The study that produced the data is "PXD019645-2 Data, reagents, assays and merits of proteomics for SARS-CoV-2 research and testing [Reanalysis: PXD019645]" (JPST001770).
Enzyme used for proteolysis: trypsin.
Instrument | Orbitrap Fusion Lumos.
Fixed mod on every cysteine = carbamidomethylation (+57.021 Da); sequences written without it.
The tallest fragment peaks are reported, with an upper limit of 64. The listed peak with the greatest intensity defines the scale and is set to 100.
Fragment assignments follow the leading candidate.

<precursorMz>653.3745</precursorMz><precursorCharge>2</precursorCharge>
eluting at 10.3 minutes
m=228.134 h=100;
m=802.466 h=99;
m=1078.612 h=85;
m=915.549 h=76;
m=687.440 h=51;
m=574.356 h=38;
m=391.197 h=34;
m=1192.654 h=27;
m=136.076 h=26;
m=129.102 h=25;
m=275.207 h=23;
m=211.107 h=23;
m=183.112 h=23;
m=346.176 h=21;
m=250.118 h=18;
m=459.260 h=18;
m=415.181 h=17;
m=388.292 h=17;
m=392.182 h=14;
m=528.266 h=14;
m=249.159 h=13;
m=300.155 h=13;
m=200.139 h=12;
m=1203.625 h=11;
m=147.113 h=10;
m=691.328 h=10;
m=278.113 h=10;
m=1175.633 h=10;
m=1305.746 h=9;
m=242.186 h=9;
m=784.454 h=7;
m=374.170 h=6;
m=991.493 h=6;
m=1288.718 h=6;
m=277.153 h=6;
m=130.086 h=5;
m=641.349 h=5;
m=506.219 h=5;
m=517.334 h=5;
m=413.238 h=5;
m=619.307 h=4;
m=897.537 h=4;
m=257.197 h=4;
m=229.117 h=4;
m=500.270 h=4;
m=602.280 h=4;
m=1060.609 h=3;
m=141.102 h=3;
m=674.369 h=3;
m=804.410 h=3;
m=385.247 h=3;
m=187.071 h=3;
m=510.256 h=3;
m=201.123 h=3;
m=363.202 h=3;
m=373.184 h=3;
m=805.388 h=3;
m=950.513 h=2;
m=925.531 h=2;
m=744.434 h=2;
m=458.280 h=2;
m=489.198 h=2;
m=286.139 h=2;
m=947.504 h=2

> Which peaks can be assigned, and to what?
y1 147.11, y2 275.21, y3 388.29, y4 517.33, y5 574.36, y6 687.44, y7 802.47, y8 915.55, y8²⁺ 458.28, y9 1078.61, y10 1192.65, b2 228.13, b3 391.20, b5 619.31, y1-H2O 129.10, y1-NH3 130.09, y2-H2O 257.20, y7-H2O 784.45, y8-H2O 897.54, y9-H2O 1060.61, y10-NH3 1175.63, b2-NH3 211.11, b3-H2O 373.18, b3-NH3 374.17, b5-NH3 602.28, a2 200.14, a3 363.20, precursor 1305.75, internal GE 187.07, internal LD-CO 201.12, internal LD 229.12, internal IK 242.19, internal YL-CO 249.16, internal NY-CO 250.12, internal YL 277.15, internal NY 278.11, internal DIG 286.14, internal IGE 300.16, internal YLD 392.18, internal IGEI 413.24, internal DIGE 415.18, immonium Y 136.08

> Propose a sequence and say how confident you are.
LNYLDIGEIKK (confident, 99%)

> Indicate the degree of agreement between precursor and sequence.
The deviation from the calculated m/z of 653.3743 is +0.3 ppm.